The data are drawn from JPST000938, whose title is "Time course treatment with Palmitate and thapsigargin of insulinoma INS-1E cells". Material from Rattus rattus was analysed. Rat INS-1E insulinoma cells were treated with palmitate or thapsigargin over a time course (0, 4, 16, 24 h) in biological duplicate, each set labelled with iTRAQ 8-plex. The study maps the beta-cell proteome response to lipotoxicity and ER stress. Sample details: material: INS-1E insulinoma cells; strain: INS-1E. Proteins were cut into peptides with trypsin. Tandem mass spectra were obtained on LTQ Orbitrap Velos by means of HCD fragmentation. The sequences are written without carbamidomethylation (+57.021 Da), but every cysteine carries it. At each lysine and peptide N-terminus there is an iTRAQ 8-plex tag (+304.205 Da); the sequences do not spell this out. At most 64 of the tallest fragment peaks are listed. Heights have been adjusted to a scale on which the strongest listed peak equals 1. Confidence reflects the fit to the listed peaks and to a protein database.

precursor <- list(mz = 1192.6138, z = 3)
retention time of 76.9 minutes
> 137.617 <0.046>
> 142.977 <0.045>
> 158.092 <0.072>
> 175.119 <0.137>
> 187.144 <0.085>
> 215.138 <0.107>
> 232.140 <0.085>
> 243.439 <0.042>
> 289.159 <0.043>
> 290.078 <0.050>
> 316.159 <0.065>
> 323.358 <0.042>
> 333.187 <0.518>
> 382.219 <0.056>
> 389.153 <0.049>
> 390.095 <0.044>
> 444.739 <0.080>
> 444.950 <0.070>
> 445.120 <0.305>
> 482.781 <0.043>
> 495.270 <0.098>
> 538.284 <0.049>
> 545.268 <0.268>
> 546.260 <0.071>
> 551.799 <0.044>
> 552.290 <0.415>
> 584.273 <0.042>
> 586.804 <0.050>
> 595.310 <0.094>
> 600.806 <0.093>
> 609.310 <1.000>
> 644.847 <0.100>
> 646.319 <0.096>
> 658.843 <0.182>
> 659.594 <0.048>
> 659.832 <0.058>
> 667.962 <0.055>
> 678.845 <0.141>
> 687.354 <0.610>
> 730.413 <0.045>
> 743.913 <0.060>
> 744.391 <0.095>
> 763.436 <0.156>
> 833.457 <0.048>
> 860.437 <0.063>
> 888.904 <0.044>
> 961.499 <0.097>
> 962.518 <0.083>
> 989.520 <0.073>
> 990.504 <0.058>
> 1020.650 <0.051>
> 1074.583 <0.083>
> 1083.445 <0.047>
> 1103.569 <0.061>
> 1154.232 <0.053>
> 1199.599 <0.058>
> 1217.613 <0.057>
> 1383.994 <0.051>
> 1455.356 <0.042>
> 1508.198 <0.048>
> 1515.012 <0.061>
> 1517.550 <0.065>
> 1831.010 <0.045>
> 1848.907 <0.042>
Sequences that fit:
1. TRSNPENNVGLITLANDCEVLTTLTPDTGR (prob. 0.99)
PTMs: only the fixed ones | Elemental formula: C142[13C]7H251N44[15N]O54S | Matched intensity: 69% | Bonds covered: 14 of 29 | Precursor neutral mass: 3574.820 Da
Fragment annotation:
> 137.617 <0.046> (n/a)
> 142.977 <0.045> (n/a)
> 158.092 <0.072> (y1-NH3)
> 175.119 <0.137> (y1)
> 187.144 <0.085> (internal IT-CO)
> 215.138 <0.107> (internal IT)
> 232.140 <0.085> (y2)
> 243.439 <0.042> (n/a)
> 289.159 <0.043> (n/a)
> 290.078 <0.050> (internal CE)
> 316.159 <0.065> (y3-NH3)
> 323.358 <0.042> (n/a)
> 333.187 <0.518> (y3)
> 382.219 <0.056> (b4^2)
> 389.153 <0.049> (internal CEV)
> 390.095 <0.044> (n/a)
> 444.739 <0.080> (n/a)
> 444.950 <0.070> (n/a)
> 445.120 <0.305> (n/a)
> 482.781 <0.043> (n/a)
> 495.270 <0.098> (b6^2)
> 538.284 <0.049> (n/a)
> 545.268 <0.268> (y5)
> 546.260 <0.071> (n/a)
> 551.799 <0.044> (n/a)
> 552.290 <0.415> (b7^2)
> 584.273 <0.042> (n/a)
> 586.804 <0.050> (n/a)
> 595.310 <0.094> (n/a)
> 600.806 <0.093> (b8-NH3^2)
> 609.310 <1.000> (b8^2)
> 644.847 <0.100> (n/a)
> 646.319 <0.096> (y6)
> 658.843 <0.182> (b9^2)
> 659.594 <0.048> (n/a)
> 659.832 <0.058> (n/a)
> 667.962 <0.055> (n/a)
> 678.845 <0.141> (b10-NH3^2)
> 687.354 <0.610> (b10^2)
> 730.413 <0.045> (n/a)
> 743.913 <0.060> (n/a)
> 744.391 <0.095> (n/a)
> 763.436 <0.156> (b4)
> 833.457 <0.048> (n/a)
> 860.437 <0.063> (y8)
> 888.904 <0.044> (n/a)
> 961.499 <0.097> (y9)
> 962.518 <0.083> (y9+i)
> 989.520 <0.073> (b6)
> 990.504 <0.058> (n/a)
> 1020.650 <0.051> (n/a)
> 1074.583 <0.083> (y10)
> 1083.445 <0.047> (n/a)
> 1103.569 <0.061> (b7)
> 1154.232 <0.053> (n/a)
> 1199.599 <0.058> (b8-H2O)
> 1217.613 <0.057> (b8)
> 1383.994 <0.051> (n/a)
> 1455.356 <0.042> (n/a)
> 1508.198 <0.048> (n/a)
> 1515.012 <0.061> (n/a)
> 1517.550 <0.065> (n/a)
> 1831.010 <0.045> (n/a)
> 1848.907 <0.042> (n/a)